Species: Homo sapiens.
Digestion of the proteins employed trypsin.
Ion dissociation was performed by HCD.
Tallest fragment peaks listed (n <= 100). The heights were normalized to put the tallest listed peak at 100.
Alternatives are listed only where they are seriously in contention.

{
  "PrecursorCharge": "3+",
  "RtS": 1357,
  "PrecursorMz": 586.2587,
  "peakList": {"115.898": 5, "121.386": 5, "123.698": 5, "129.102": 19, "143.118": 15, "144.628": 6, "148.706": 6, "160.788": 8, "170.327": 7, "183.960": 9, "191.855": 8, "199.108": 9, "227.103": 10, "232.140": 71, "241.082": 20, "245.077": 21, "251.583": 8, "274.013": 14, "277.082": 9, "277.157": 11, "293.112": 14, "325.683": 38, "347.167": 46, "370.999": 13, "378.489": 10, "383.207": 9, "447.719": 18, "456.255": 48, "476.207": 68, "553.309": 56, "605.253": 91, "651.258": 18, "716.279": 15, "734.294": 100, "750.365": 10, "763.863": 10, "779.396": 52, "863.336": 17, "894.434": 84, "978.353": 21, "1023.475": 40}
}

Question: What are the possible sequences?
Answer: AVREPPEDEEEEDGR
P(correct): 0.99
Other possibilities: n/a

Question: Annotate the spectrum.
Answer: a2 143.118 | internal EP-CO 199.108 | internal EP 227.103 | y2 232.140 | internal ED 245.077 | b5++ 277.157 | b6++ 325.683 | y3 347.167 | b8++ 447.719 | b4 456.255 | y4 476.207 | b5 553.309 | y5 605.253 | y11++ 651.258 | y6-H2O 716.279 | y6 734.294 | b7 779.396 | y7 863.336 | b8 894.434 | y8 978.353 | b9 1023.475

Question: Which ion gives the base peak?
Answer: m/z: 734.294 | Ion: y6 | Description: the last 6 residues (EEEDGR), charge 1+

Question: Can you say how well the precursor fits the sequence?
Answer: The m/z should be 586.2589 in theory, so the error is -0.3 ppm.